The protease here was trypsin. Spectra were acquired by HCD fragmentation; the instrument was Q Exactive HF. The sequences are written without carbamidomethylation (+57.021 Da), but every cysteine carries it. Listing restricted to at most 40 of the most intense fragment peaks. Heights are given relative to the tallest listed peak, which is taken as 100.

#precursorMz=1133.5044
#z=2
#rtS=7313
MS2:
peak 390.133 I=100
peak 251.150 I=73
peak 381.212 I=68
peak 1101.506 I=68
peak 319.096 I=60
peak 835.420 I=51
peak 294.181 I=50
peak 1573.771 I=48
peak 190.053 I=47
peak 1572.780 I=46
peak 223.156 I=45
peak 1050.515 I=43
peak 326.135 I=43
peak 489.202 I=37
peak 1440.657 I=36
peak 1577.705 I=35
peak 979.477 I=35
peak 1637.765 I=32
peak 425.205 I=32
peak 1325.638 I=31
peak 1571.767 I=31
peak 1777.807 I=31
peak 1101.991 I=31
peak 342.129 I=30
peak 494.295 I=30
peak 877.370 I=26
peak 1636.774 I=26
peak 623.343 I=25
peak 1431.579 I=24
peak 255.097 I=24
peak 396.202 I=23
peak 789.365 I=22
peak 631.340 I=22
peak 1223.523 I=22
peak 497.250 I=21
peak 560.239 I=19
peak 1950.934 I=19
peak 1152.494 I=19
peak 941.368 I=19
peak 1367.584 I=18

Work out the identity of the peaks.
294.181 is y2 +FK, 381.212 is y3 +S, 494.295 is y4 +L, 623.343 is y5 +E, 835.420 is y7 +PD, 979.477 is y9 +GS, 1050.515 is y10 +A, 1325.638 is y12 +FQ, 1440.657 is y13 +D, 789.365 is y14 2+ +H, 1777.807 is y16 +AE, 190.053 is b1 +[Acetyl]-M[Oxidation], 319.096 is b2 +E, 390.133 is b3 +A, 489.202 is b4 +V, 560.239 is b5 +A, 941.368 is b8 +EHD, 1431.579 is b13, 255.097 is b2-CH4SO, 326.135 is b3-CH4SO, 425.205 is b4-CH4SO, 877.370 is b8-CH4SO, 1152.494 is b10-CH4SO, 1367.584 is b13-CH4SO, 1101.506 is precursor-CH4SO 2+, 342.129 is internal-PDE

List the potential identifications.
#1 [Acetyl]-M[Oxidation]EAVAEHDFQAGSPDELSFK [99%]

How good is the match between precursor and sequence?
Against the calculated m/z of 1133.5021, the error is +2.1 ppm.

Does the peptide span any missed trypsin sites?
No missed sites.